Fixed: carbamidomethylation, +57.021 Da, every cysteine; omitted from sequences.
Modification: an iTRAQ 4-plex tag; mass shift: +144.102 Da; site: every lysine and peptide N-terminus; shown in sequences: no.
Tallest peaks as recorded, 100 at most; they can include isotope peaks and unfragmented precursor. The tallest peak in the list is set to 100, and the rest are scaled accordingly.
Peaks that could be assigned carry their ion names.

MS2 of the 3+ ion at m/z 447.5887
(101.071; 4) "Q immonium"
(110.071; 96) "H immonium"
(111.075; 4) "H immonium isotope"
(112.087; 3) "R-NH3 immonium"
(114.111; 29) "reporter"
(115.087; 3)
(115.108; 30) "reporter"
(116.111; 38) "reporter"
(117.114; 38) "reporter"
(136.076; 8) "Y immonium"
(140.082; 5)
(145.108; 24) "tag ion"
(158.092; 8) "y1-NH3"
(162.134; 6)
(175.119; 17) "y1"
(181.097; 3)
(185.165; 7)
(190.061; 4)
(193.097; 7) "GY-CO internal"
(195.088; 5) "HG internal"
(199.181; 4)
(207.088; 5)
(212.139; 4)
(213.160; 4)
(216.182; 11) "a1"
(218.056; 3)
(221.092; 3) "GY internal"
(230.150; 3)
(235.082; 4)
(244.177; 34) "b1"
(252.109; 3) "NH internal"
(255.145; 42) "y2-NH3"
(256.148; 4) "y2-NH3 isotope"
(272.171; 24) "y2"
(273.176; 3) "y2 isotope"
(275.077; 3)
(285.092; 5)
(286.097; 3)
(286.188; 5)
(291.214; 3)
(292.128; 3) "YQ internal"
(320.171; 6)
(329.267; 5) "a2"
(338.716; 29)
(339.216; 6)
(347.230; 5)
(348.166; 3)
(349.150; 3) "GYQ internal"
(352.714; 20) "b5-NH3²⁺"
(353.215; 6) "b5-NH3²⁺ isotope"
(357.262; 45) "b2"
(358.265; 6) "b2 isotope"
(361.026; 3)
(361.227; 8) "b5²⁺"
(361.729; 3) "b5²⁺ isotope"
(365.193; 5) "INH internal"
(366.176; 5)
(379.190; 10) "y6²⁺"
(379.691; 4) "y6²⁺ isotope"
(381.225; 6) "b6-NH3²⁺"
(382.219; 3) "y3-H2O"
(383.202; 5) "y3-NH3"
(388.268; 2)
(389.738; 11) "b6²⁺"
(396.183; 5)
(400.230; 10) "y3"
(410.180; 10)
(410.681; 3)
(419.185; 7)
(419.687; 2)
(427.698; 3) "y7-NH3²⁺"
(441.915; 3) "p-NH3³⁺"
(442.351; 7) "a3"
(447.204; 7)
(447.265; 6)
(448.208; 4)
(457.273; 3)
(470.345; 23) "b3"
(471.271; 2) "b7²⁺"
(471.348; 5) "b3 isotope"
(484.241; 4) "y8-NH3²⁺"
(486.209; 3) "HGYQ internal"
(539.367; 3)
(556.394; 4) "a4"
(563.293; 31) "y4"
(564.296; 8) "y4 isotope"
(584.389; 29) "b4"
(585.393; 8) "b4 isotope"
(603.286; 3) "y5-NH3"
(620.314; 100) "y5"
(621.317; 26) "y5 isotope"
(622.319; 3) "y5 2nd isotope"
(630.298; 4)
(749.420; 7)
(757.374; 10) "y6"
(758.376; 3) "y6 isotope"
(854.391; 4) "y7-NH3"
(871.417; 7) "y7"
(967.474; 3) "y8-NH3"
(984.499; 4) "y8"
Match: VIINHGYQPR - 0.99
Precursor error: -3.0 ppm | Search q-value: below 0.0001 | Protein match: Probable threonine protease PRSS50 (Prss50, Q8BLH5) | Residues: 240-249 | Precursor neutral mass: 1339.744 Da

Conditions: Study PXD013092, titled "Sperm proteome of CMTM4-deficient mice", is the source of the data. Sampled organism(s): Mus musculus. Conditions of this sample: material: sperm; itraq mix: Cmtm4 knockout and wild type. enzyme=trypsin. The instrument in this experiment was Q Exactive.